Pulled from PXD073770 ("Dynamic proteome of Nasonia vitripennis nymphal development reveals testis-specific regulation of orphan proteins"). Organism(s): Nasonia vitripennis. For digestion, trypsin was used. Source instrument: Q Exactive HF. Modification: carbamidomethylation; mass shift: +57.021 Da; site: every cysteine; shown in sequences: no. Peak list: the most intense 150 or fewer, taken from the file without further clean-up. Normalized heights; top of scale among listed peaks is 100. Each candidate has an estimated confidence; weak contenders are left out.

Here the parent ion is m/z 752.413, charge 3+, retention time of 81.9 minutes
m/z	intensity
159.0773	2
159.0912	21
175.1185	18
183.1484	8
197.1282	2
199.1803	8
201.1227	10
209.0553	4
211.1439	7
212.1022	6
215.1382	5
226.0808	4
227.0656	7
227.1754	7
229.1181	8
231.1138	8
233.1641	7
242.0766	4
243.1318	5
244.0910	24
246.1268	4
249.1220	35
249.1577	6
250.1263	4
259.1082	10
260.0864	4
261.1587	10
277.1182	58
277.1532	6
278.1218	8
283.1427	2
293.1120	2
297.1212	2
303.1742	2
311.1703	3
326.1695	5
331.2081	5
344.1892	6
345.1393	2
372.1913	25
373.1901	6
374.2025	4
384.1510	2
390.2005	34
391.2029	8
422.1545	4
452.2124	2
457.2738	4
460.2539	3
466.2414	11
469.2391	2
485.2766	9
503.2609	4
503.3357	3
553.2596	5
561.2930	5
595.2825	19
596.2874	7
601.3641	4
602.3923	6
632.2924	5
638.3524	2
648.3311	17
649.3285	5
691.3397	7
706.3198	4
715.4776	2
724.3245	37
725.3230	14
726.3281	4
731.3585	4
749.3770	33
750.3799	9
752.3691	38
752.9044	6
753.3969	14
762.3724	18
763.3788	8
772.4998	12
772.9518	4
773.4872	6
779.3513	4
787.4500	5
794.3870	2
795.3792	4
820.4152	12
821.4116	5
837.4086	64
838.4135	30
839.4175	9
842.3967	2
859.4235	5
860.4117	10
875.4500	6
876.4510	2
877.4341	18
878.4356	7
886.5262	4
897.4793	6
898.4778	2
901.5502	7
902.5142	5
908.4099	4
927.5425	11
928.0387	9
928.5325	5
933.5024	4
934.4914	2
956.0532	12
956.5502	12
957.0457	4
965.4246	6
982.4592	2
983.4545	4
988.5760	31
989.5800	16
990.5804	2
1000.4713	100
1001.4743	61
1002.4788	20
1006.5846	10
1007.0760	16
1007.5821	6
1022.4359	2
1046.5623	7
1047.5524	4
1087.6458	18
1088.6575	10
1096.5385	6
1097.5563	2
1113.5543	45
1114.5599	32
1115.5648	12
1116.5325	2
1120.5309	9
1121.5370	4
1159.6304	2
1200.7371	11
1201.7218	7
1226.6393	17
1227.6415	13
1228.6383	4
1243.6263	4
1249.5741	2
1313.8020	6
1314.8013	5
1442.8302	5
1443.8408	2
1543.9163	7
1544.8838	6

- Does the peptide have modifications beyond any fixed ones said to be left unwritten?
  The answer is no.

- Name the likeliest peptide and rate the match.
  DQTGPNVTELLVSEGLVTVKR
Match confidence: 99%

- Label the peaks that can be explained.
  175.12 [y1], 226.08 [b2-H2O], 227.07 [b2-NH3], 244.09 [b2], 345.14 [b3], 384.15 [b4-H2O], 503.34 [y4], 602.39 [y5], 715.48 [y6], 772.50 [y7], 901.55 [y8], 927.54 [y17++], 928.04 [y17++ iso1], 928.53 [y17++ iso2], 956.05 [y18++], 956.55 [y18++ iso1], 957.05 [y18++ iso2], 988.58 [y9], 989.58 [y9 iso1], 990.58 [y9 iso2], 1006.58 [y19++], 1087.65 [y10], 1088.66 [y10 iso1], 1200.74 [y11], 1313.80 [y12], 1314.80 [y12 iso1], 1442.83 [y13], 1443.84 [y13 iso1], 1543.92 [y14]
Probable second peptide in the scan: EFLLYLEEYQR [z=2] - 277.12 [b2], 303.17 [y2], 390.20 [b3], 466.24 [y3], 595.28 [y4], 724.32 [y5], 837.41 [y6], 1000.47 [y7], 1113.55 [y8], 1226.64 [y9]